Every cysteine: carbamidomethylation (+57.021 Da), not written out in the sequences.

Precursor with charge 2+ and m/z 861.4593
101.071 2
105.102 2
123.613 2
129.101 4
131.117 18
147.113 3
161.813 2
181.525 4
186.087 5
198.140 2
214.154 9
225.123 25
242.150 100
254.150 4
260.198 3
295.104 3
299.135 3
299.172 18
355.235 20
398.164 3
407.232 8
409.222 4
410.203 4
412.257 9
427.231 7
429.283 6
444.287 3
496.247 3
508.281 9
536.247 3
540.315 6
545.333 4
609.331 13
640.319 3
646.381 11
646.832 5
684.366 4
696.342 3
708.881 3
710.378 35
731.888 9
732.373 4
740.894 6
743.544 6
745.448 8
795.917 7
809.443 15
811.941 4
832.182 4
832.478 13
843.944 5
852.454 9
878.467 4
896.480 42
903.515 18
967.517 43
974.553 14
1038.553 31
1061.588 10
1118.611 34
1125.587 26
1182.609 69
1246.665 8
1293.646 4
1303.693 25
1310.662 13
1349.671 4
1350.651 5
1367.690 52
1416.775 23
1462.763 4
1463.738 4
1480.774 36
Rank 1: IQLGQGSAASVTTTM[Oxidation]LK
Probability correct: 99%
Also possible: none in contention
PTMs: oxidation on M15
Calculated mass: 1720.9029 Da
Species: Pisum sativum
Precursor neutral mass: 1720.904 Da
Order not fixed by the main ion series: I1-Q2
Fragment annotation: 101.071 Q immonium, 129.101 y1-H2O, 147.113 y1, 186.087 GQ internal, 214.154 a2, 225.123 b2-NH3, 242.150 b2, 260.198 y2, 299.172 QLG internal, 355.235 b3, 407.232 y3, 412.257 b4, 427.231 QLGQ internal, 444.287 y4-CH4SO, 508.281 y4, 540.315 b5, 545.333 y5-CH4SO, 609.331 y5, 646.381 y6-CH4SO, 646.832 y13-H2O²⁺, 684.366 b7, 710.378 y6, 731.888 y15-H2O²⁺, 732.373 y15-NH3²⁺, 740.894 y15²⁺, 745.448 y7-CH4SO, 795.917 y16-H2O²⁺, 809.443 y7, 832.478 y8-CH4SO, 852.454 parent-H2O²⁺, 878.467 y8-H2O, 896.480 y8, 903.515 y9-CH4SO, 967.517 y9, 974.553 y10-CH4SO, 1038.553 y10, 1061.588 y11-CH4SO, 1118.611 y12-CH4SO, 1125.587 y11, 1182.609 y12, 1246.665 y13-CH4SO, 1293.646 y13-NH3, 1303.693 y14-CH4SO, 1310.662 y13, 1349.671 y14-H2O, 1350.651 y14-NH3, 1367.690 y14, 1416.775 y15-CH4SO, 1462.763 y15-H2O, 1463.738 y15-NH3, 1480.774 y15

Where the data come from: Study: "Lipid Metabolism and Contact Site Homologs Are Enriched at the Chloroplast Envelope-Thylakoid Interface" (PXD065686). This sample is of Lathyrus oleraceus origin. The study asks how lipids move from the chloroplast envelope to the thylakoid membrane, testing for direct membrane contacts. Pea chloroplast membranes were split into inner envelope and thylakoid fractions and then separated on continuous sucrose gradients. Serial gradient fractions were profiled by proteomics to find proteins enriched in an intermediate-density membrane population. Sample conditions: material: chloroplast membrane fraction; extract: sucrose gradient membrane fraction, in-gel tryptic digest. enzyme=trypsin. Measured on Orbitrap Eclipse.